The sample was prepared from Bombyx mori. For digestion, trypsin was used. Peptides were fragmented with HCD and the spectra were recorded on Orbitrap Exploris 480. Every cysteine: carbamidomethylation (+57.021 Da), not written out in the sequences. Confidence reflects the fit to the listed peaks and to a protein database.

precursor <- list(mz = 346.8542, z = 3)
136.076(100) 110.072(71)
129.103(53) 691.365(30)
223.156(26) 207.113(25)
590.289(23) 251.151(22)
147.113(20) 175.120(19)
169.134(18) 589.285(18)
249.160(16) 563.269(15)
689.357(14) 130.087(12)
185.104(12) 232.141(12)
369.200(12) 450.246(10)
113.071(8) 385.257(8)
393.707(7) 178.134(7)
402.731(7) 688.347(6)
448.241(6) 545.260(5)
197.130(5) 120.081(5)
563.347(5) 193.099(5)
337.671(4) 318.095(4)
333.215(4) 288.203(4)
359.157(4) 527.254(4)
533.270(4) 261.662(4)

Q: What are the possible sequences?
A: AYIKDDSVK (prob. 0.99)

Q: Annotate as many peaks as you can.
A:
- 136.076: imm Y
- 129.103: y1-H2O
- 691.365: y6
- 207.113: a2
- 147.113: y1
- 563.269: y5
- 130.087: y1-NH3
- 402.731: y7++
- 448.241: y4
- 545.260: y5-H2O
- 337.671: y6-NH3++
- 318.095: DDS internal
- 333.215: y3
- 359.157: KDD internal